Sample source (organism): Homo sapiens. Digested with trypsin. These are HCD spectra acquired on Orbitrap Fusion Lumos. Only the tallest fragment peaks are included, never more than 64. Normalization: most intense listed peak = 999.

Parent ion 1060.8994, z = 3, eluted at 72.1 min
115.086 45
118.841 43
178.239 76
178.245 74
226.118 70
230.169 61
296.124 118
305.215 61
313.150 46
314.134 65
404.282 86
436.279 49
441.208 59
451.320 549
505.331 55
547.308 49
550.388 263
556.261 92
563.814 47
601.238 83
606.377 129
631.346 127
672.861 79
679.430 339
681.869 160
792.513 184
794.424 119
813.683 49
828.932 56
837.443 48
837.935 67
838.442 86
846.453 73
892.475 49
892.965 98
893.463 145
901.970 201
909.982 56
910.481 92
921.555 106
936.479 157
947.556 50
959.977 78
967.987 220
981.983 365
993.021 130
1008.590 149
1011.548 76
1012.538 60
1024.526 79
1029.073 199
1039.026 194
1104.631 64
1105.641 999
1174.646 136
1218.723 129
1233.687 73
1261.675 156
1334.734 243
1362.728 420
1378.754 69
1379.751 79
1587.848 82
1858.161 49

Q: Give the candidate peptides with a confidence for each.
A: (+304.21)-VRPSTGNSASTPQSQC(+57.02)LPSEIEVK(+304.21) (99%)

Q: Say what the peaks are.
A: 1105.641 [y7], 451.320 [y1], 1362.728 [b11], 981.983 [b16++], 679.430 [y3], 550.388 [y2], 1334.734 [a11], 901.970 [b15++], 792.513 [y4], 681.869 [b11++], 1261.675 [b10], 1008.590 [y6], 893.463 [b15-NH3++], 1174.646 [b9], 1218.723 [y8], 631.346 [b10++], 794.424 [b13++], 296.124 [internal PSE-H2O], 921.555 [y5], 892.965 [b15-H2O++], 910.481 [y13++ iso1], 556.261 [internal PSEIE], 404.282 [b1], 838.442 [b14++ iso1], 601.238 [internal PQSQC(+57.02)], 1587.848 [b13], 1379.751 [y9 iso1], 672.861 [b11-H2O++], 1233.687 [a10], 226.118 [internal PQ], 1378.754 [y9], 837.935 [b14++], 314.134 [internal PSE], 305.215 [tag ion], 441.208 [internal PQSQ], 909.982 [y13++], 828.932 [b14-H2O++], 313.150 [internal PQS]

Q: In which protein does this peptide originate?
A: Anaphase-promoting complex subunit 7 (ANAPC7, Q9UJX3), residues 82 to 105.

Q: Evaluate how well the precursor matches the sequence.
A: Using the theoretical m/z of 1060.8987, one obtains an error of +0.7 ppm.

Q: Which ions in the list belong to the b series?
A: b1, b9, b10, b11, b13, b14, b15 and b16.